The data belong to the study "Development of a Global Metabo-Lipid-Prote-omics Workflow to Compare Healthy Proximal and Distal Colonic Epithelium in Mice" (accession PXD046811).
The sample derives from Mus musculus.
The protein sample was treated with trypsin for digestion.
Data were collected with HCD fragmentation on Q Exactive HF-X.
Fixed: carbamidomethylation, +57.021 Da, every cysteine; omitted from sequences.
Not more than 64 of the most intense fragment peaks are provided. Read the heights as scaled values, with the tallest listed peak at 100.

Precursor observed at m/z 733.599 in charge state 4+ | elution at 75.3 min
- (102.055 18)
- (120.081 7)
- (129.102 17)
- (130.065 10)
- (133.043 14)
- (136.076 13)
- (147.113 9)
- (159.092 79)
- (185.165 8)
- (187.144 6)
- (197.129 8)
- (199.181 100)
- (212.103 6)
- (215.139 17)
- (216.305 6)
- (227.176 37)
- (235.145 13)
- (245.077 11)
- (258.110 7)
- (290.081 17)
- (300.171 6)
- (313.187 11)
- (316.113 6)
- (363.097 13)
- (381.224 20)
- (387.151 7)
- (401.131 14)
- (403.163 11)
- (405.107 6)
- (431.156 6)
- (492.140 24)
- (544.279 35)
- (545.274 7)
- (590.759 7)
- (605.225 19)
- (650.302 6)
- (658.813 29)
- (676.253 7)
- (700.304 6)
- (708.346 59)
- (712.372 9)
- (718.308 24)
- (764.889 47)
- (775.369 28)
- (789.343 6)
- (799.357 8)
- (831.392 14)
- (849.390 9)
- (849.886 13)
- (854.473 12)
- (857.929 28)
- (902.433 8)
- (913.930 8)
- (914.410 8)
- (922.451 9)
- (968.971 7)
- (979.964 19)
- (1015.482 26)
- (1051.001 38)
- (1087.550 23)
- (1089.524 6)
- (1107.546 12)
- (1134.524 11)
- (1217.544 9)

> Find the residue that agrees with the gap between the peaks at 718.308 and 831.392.
Difference 113.084, in line with leucine or isoleucine (L/I) (residue mass 113.084).

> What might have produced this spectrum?
IISDCEIAADEWLVNDPSKPHCPHK
Est. probability: 0.99
Lower-ranked matches: none

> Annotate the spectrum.
102.055 -> E immonium, 129.102 -> y1-H2O, 133.043 -> C(cam) immonium, 147.113 -> y1, 159.092 -> W immonium, 199.181 -> a2, 227.176 -> b2, 245.077 -> DE internal, 258.110 -> AAD internal, 290.081 -> CE internal, 300.171 -> WL internal, 313.187 -> PSK internal, 316.113 -> ADE internal, 363.097 -> SDC internal, 381.224 -> y3, 387.151 -> AADE internal, 403.163 -> CEI internal, 405.107 -> DCE internal, 431.156 -> DEW internal, 492.140 -> SDCE internal, 544.279 -> y9^2, 650.302 -> y11-NH3^2, 658.813 -> y11^2, 700.304 -> b6-H2O, 708.346 -> y12^2, 718.308 -> b6, 764.889 -> y13^2, 775.369 -> y6, 831.392 -> b7, 857.929 -> y14^2, 902.433 -> b8, 913.930 -> y15-NH3^2, 922.451 -> y15^2, 979.964 -> y16^2, 1015.482 -> y17^2, 1051.001 -> y18^2, 1087.550 -> y9, 1107.546 -> y19^2, 1217.544 -> b11

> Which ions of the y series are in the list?
y1, y3, y6, y9, y11, y12, y13, y14, y15, y16, y17, y18 and y19.

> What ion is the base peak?
The ion a2 gives the peak at m/z 199.181; it corresponds to the first 2 residues (II), charge 1+, minus CO.

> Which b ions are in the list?
b2, b6, b7, b8 and b11.